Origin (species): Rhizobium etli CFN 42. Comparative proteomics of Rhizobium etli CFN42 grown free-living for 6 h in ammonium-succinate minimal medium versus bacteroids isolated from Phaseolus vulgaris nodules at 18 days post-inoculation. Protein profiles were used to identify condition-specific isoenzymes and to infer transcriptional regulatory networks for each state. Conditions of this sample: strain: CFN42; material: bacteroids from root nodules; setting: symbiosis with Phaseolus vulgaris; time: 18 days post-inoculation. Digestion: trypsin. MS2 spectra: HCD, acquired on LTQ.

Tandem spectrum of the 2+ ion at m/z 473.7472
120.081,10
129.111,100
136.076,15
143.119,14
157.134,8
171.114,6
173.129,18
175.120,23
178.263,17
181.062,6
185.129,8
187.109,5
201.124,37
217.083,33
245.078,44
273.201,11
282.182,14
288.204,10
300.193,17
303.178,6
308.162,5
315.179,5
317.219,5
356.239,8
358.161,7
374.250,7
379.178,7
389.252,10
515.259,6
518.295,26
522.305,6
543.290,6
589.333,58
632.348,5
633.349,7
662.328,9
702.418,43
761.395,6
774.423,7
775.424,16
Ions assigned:
175.120 → y1
389.252 → y3
518.295 → y4
589.333 → y5
702.418 → y6
245.078 → b2
358.161 → b3
217.083 → a2
Proposed peptide: DELAELTR
Chance of being right: 60%
Could also be: DEIAELTR, probability 35%
Measured neutral mass: 945.480 Da